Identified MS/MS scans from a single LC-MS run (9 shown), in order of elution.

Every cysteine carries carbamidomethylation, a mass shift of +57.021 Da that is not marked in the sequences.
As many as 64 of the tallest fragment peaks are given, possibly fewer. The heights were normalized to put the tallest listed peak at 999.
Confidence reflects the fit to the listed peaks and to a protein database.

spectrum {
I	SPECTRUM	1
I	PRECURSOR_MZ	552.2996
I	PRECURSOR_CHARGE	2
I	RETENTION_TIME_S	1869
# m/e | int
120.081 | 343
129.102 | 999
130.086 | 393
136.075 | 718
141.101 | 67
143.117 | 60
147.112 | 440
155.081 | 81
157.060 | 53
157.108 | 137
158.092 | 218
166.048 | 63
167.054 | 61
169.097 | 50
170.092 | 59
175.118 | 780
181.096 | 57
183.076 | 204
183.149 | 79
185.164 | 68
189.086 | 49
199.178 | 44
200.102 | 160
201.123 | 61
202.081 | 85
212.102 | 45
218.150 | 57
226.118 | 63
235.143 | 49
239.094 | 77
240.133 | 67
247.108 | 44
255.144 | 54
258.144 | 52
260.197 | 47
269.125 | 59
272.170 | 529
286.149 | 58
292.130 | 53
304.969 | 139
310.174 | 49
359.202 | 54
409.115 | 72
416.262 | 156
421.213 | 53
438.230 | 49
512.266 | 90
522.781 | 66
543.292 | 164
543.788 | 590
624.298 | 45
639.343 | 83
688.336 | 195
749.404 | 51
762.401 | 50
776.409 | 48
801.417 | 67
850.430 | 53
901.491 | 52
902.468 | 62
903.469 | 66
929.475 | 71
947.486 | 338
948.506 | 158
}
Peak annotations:
m/z 175.118: y1
m/z 543.788: p-NH3^2
m/z 120.081: immonium F
m/z 947.486: y8
m/z 158.092: y1-NH3
m/z 688.336: b6
m/z 543.292: p-H2O^2
m/z 416.262: y3
m/z 157.108: y1-H2O
m/z 929.475: b8
m/z 801.417: b7
m/z 286.149: y2-NH3
m/z 850.430: y7
Proposed sequence: RPTFGELQR
Estimated confidence: confident, 99%
Molecular formula: C48H78N16O14
Error: -3.3 ppm
Bond coverage: 5 of 8
Species: Mus musculus

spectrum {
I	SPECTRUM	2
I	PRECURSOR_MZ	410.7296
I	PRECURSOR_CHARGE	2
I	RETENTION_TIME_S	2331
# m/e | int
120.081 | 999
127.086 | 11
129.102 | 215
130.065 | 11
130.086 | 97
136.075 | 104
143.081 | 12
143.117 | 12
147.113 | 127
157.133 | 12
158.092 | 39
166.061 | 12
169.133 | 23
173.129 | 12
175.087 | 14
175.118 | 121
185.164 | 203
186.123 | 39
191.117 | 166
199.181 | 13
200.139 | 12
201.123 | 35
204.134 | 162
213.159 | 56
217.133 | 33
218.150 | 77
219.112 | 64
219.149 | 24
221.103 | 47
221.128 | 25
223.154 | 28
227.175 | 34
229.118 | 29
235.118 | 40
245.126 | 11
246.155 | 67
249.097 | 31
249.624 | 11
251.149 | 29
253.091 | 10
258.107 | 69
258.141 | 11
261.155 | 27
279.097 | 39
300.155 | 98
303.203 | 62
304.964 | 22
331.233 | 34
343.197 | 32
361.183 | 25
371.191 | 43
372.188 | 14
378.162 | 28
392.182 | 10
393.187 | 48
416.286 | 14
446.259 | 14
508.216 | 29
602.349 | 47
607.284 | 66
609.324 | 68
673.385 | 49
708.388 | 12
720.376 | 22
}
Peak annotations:
m/z 120.081: immonium F
m/z 129.102: y1-H2O
m/z 185.164: internal LV-CO
m/z 191.117: a2
m/z 204.134: y2
m/z 147.113: y1
m/z 300.155: internal ADL
m/z 130.086: y1-NH3
m/z 258.107: internal AAD
m/z 219.112: b2
m/z 303.203: y3
m/z 213.159: internal LV
m/z 673.385: y7
m/z 602.349: y6
m/z 371.191: internal AADL
m/z 186.123: y2-H2O
m/z 201.123: internal DL-CO
m/z 229.118: internal DL
m/z 416.286: y4
m/z 143.081: internal AA
Proposed sequence: FAADLVGK
Estimated confidence: confident, 99%
Molecular formula: C38H61N9O11
Error: -5.4 ppm
Bond coverage: 6 of 7
Species: Mus musculus

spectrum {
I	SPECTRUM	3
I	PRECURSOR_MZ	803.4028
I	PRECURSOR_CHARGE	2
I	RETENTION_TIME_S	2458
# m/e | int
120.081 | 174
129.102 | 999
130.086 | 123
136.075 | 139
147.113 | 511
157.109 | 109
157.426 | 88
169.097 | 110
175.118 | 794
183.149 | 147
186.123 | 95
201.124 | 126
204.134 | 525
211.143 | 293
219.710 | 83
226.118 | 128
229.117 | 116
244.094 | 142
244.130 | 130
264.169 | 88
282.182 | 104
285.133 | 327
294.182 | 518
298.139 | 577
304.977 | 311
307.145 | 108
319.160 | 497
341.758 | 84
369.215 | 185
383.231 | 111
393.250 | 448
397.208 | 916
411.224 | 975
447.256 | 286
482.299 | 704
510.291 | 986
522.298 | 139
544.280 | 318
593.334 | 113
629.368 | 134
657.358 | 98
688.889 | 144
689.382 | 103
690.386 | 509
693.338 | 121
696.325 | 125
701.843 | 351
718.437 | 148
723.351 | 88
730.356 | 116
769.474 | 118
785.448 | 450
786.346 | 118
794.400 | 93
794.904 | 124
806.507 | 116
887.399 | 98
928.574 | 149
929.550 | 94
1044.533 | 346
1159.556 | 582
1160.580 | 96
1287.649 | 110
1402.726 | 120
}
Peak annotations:
m/z 129.102: y1-H2O
m/z 1159.556: b10
m/z 204.134: y2
m/z 147.113: y1
m/z 319.160: y3
m/z 701.843: b12^2
m/z 1044.533: b9
m/z 447.256: y4
m/z 120.081: immonium F
m/z 794.904: p-H2O^2 M+1
m/z 130.086: y1-NH3
m/z 769.474: b7
m/z 730.356: b13^2
m/z 1287.649: b11
m/z 186.123: y2-H2O
m/z 794.400: p-H2O^2
Proposed sequence: RPLLAFACDDKDGK
Estimated confidence: fairly confident, 90%
Molecular formula: C69H112N20O22S
Error: -4.4 ppm
Bond coverage: 6 of 13
Species: Mus musculus

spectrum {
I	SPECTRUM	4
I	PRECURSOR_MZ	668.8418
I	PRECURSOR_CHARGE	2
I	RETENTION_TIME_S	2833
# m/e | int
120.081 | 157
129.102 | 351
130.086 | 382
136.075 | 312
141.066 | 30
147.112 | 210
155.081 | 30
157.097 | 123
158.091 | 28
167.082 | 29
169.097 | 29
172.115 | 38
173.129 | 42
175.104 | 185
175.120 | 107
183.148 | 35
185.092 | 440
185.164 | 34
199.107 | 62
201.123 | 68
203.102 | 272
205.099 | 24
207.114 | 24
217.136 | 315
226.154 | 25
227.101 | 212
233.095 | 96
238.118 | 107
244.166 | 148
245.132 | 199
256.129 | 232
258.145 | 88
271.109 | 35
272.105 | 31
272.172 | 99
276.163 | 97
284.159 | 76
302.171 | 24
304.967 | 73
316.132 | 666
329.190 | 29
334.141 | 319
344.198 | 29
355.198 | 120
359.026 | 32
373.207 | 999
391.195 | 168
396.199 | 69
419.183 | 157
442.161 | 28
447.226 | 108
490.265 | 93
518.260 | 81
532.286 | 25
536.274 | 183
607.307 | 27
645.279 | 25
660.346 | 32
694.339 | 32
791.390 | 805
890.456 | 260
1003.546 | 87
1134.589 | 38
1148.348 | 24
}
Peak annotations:
m/z 373.207: y3
m/z 791.390: y7
m/z 316.132: b3-H2O
m/z 185.092: b2-H2O
m/z 130.086: y1-NH3
m/z 129.102: y1-H2O
m/z 334.141: b3
m/z 217.136: internal MI-CO
m/z 136.075: immonium Y
m/z 203.102: b2
m/z 890.456: y8
m/z 256.129: internal PSA
m/z 227.101: internal PE
m/z 147.112: y1
m/z 245.132: internal MI
m/z 175.104: a2
m/z 536.274: y4
m/z 355.198: y3-H2O
m/z 447.226: b4
m/z 238.118: internal PSA-H2O
m/z 233.095: internal TM
m/z 258.145: y2-H2O
m/z 1003.546: y9
m/z 518.260: y4-H2O
m/z 284.159: internal VPS
m/z 396.199: y7^2
m/z 199.107: internal PE-CO
m/z 1134.589: y10
m/z 694.339: y6
m/z 344.198: internal MIV
m/z 607.307: y5
m/z 205.099: internal TM-CO
Proposed sequence: TTMIVPSAYPEK
Estimated confidence: confident, 99%
Molecular formula: C60H97N13O19S
Error: -4.0 ppm
Bond coverage: 9 of 11
Species: Mus musculus

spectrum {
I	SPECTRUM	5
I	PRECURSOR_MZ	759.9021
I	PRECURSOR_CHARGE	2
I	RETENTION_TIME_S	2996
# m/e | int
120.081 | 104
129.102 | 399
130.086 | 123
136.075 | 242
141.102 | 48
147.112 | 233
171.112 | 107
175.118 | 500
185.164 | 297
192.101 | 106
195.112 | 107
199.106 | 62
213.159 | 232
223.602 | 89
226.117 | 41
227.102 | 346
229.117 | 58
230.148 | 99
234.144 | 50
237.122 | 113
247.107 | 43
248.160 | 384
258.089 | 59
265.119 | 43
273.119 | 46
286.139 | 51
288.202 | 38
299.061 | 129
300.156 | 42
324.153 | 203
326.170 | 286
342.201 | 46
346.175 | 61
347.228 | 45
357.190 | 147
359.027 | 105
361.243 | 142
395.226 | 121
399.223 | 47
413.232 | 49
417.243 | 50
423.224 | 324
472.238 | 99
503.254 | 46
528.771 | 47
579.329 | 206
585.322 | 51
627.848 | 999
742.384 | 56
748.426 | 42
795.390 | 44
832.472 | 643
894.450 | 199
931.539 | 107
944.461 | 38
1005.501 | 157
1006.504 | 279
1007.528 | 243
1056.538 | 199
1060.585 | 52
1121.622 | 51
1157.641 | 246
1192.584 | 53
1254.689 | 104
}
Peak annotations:
m/z 627.848: y12^2
m/z 832.472: y8
m/z 129.102: y1-H2O
m/z 248.160: y2
m/z 423.224: internal PPEV
m/z 326.170: internal PEV
m/z 1157.641: y11
m/z 136.075: immonium Y
m/z 147.112: y1
m/z 579.329: y11^2
m/z 324.153: internal PPE
m/z 361.243: y3
m/z 130.086: y1-NH3
m/z 237.122: a2
m/z 931.539: y9
m/z 1254.689: y12
m/z 472.238: internal PSTSV
m/z 230.148: y2-H2O
m/z 1060.585: y10
m/z 585.322: internal PSTSVI
m/z 286.139: internal PST
m/z 265.119: b2
m/z 247.107: b2-H2O
Proposed sequence: YTPPEVPSTSVITK
Estimated confidence: confident, 99%
Molecular formula: C69H111N15O23
Error: -5.3 ppm
Bond coverage: 8 of 13

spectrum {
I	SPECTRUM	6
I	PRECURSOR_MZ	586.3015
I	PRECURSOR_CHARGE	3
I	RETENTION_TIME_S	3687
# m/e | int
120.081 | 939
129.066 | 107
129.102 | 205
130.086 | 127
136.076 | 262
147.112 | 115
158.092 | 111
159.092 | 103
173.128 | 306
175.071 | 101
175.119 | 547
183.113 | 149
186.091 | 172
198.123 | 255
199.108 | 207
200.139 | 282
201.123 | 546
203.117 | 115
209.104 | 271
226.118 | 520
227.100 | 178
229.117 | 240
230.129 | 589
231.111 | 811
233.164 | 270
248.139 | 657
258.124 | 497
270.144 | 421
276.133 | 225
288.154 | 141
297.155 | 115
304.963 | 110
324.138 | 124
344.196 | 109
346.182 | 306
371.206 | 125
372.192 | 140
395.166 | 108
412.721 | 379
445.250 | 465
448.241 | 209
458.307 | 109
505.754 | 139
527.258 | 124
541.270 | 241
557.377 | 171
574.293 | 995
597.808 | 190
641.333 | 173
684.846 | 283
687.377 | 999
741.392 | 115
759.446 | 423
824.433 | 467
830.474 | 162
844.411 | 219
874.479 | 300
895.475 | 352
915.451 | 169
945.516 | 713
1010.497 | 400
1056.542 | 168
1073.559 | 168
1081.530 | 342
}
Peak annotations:
m/z 687.377: y6
m/z 574.293: y5
m/z 120.081: immonium F
m/z 248.139: a2
m/z 175.119: y1
m/z 201.123: internal IS
m/z 258.124: b2-H2O
m/z 824.433: y7
m/z 445.250: y4
m/z 270.144: internal ISS-H2O
m/z 1010.497: y9
m/z 412.721: y7^2
m/z 895.475: y8
m/z 1081.530: y10
m/z 346.182: y3
m/z 173.128: internal IS-CO
m/z 684.846: y13^2
m/z 209.104: internal AH
m/z 541.270: y10^2
m/z 229.117: internal EV
m/z 276.133: b2
m/z 844.411: b8-H2O
m/z 448.241: y8^2
m/z 597.808: y11^2
m/z 641.333: y12^2
m/z 915.451: b9-H2O
m/z 183.113: internal IS-H2O
m/z 288.154: internal ISS
m/z 372.192: b3-NH3
m/z 505.754: y9^2
m/z 371.206: b3-H2O
m/z 527.258: b10-NH3^2
m/z 741.392: y14^2
m/z 158.092: y1-NH3
m/z 344.196: y6^2
m/z 395.166: internal ADAH
m/z 175.071: internal SS
Proposed sequence: QFISSLADAHIEVGNR
Estimated confidence: confident, 99%
Molecular formula: C76H121N23O25
Error: -4.4 ppm
Bond coverage: 13 of 15
Species: Mus musculus

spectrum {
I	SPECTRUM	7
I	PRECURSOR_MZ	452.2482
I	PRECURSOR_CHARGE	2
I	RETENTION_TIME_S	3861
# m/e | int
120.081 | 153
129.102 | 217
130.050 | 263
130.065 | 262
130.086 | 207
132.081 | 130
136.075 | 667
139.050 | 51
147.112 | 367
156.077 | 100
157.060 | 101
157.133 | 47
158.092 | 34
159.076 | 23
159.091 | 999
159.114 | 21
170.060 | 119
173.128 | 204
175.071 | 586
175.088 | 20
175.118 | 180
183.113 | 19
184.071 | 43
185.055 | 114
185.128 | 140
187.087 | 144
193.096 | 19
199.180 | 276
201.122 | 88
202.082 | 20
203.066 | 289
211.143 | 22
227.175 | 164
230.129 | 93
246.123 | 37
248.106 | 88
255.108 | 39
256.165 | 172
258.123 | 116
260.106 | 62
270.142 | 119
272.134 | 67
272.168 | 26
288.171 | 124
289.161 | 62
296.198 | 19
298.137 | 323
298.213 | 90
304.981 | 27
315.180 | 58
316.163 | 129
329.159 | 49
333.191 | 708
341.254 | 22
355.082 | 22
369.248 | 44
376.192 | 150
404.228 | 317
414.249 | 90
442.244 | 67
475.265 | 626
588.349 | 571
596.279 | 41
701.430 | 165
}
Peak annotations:
m/z 159.091: immonium W
m/z 333.191: y2
m/z 475.265: y4
m/z 175.071: a2
m/z 588.349: y5
m/z 147.112: y1
m/z 298.137: b3-H2O
m/z 404.228: y3
m/z 203.066: b2
m/z 199.180: internal LL-CO
m/z 129.102: y1-H2O
m/z 130.086: y1-NH3
m/z 173.128: internal SL-CO
m/z 256.165: internal LAA
m/z 701.430: y6
m/z 227.175: internal LL
m/z 185.128: internal LA
m/z 316.163: y2-NH3
m/z 258.123: internal AW
m/z 185.055: b2-H2O
m/z 230.129: internal AW-CO
m/z 298.213: internal LLA
m/z 201.122: internal SL
m/z 442.244: internal LAAW
m/z 315.180: y2-H2O
m/z 329.159: internal AAW
m/z 157.133: internal LA-CO
m/z 369.248: internal LLAA
m/z 183.113: internal SL-H2O
Proposed sequence: DSLLAAWK
Estimated confidence: confident, 99%
Molecular formula: C42H66N10O12
Error: -4.8 ppm
Bond coverage: 6 of 7
Species: Mus musculus

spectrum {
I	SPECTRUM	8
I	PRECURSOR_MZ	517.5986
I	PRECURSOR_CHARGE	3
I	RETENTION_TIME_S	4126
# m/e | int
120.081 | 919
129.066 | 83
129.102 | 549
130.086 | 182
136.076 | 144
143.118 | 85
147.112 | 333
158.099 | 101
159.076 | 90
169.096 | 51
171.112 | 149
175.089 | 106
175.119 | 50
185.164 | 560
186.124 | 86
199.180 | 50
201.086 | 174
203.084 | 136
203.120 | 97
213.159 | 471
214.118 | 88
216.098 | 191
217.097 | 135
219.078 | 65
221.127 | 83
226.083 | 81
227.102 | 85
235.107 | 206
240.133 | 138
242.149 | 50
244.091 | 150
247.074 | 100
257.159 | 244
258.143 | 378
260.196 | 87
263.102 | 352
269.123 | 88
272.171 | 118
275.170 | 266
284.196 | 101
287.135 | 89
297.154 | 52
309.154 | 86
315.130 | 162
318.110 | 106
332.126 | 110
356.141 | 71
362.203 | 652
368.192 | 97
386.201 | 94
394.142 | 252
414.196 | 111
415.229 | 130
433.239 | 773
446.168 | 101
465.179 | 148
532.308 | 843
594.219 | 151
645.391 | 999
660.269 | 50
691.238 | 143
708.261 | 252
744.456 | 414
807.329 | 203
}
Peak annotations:
m/z 645.391: y6
m/z 120.081: immonium F
m/z 532.308: y5
m/z 433.239: y4
m/z 362.203: y3
m/z 185.164: internal VI-CO
m/z 129.102: y1-H2O
m/z 213.159: internal VI
m/z 744.456: y7
m/z 258.143: y2-NH3
m/z 263.102: b2
m/z 147.112: y1
m/z 275.170: y2
m/z 394.142: b3
m/z 708.261: b6
m/z 257.159: y2-H2O
m/z 235.107: a2
m/z 807.329: b7
m/z 216.098: internal SQ
m/z 130.086: y1-NH3
m/z 201.086: internal AE
m/z 315.130: internal AEN
m/z 594.219: b5
m/z 244.091: internal EN
m/z 171.112: internal VA
m/z 465.179: b4
m/z 691.238: b6-NH3
m/z 203.084: internal MA
m/z 415.229: y4-H2O
m/z 414.196: internal AENV
m/z 332.126: internal MAE
m/z 318.110: internal DMA
m/z 175.089: internal MA-CO
m/z 446.168: internal MAEN
m/z 284.196: internal IVA
m/z 247.074: internal DM
m/z 386.201: internal VASQ
m/z 159.076: internal AS
m/z 287.135: internal ASQ
m/z 214.118: internal NV
m/z 269.123: internal ASQ-H2O
m/z 186.124: internal NV-CO
m/z 143.118: internal VA-CO
m/z 226.083: internal EN-H2O
m/z 219.078: internal DM-CO
Proposed sequence: FDMAENVVIVASQK
Estimated confidence: confident, 99%
Molecular formula: C68H111N17O22S
Error: -4.5 ppm
Bond coverage: 12 of 13
Species: Mus musculus

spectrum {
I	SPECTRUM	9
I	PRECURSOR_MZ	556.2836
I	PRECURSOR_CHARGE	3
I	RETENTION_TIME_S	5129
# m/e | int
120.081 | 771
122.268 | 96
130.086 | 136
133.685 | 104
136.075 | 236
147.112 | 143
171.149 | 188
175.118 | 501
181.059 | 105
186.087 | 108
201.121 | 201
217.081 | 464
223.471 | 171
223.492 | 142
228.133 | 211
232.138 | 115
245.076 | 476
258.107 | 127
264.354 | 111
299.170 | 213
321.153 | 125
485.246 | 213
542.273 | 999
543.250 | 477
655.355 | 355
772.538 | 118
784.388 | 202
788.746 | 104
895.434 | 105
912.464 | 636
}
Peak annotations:
m/z 542.273: y4
m/z 120.081: immonium F
m/z 912.464: y7
m/z 175.118: y1
m/z 543.250: b5
m/z 245.076: b2
m/z 217.081: a2
m/z 655.355: y5
m/z 136.075: immonium Y
m/z 485.246: y3
m/z 299.170: internal INA
m/z 228.133: internal IN
m/z 784.388: y6
m/z 258.107: internal QE
m/z 321.153: y2-NH3
m/z 186.087: internal NA
m/z 895.434: y7-NH3
Proposed sequence: DEINALVQELGFYR
Estimated confidence: confident, 99%
Molecular formula: C75H115N19O24
Error: -4.4 ppm
Bond coverage: 8 of 13
Species: Mus musculus

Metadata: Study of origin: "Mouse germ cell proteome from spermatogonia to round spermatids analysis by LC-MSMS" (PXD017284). The sample was sourced from Mus musculus. The sample: material: male germ cells; fraction: fraction 3. The proteins had been digested by trypsin. Tandem mass spectra were obtained on Q Exactive HF by means of HCD fragmentation.